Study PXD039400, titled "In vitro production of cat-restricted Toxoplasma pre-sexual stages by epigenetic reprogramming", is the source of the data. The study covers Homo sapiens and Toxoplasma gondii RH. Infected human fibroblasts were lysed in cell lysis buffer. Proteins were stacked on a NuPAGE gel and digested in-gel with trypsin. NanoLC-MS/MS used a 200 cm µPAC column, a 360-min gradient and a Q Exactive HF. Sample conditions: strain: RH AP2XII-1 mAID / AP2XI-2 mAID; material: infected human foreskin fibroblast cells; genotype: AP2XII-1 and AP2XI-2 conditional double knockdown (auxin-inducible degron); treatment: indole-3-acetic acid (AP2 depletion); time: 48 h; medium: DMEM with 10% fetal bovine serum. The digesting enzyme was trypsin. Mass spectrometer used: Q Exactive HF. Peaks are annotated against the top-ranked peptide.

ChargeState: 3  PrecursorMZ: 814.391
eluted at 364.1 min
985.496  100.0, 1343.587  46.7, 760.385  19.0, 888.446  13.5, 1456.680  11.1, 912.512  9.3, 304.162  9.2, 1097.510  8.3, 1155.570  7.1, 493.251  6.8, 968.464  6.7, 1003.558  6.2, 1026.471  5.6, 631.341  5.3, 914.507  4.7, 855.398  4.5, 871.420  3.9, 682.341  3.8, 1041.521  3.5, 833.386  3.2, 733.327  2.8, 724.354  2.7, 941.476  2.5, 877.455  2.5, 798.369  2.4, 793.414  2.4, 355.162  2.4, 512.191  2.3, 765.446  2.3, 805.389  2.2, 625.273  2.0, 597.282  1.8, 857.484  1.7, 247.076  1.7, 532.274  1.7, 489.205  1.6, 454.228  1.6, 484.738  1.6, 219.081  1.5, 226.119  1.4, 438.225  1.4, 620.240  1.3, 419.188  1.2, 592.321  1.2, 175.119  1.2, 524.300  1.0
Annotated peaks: y1 +R 175.119, y2 +E 304.162, y3 +D 419.188, y4 +I 532.274, y5 +V 631.341, y6 +E 760.385, y7 +Q 888.446, y8 +P 985.496, y8^2 493.251, y14^2 805.389, y18^2 1041.521, b2 +DM 247.076, b4 +IE 489.205, b5 +M 620.240, b6 +I 733.327, b9 +VHG 1026.471, b12 +MEG 1343.587, b13 +I 1456.680, y7-NH3 871.420, y8-NH3 968.464, y8-NH3^2 484.738, a2 219.081, PQ internal 226.119, PQE internal 355.162, PQEV internal 454.228, PQEVID internal 682.341
Candidate: DMIEMIVHGMEGIPQEVIDER
Confidence: very strong
Mods: none | Chemical formula: C103H169N27O35S3 | Order not fixed by the main ion series: D1-M2, H8-G9, M10-G12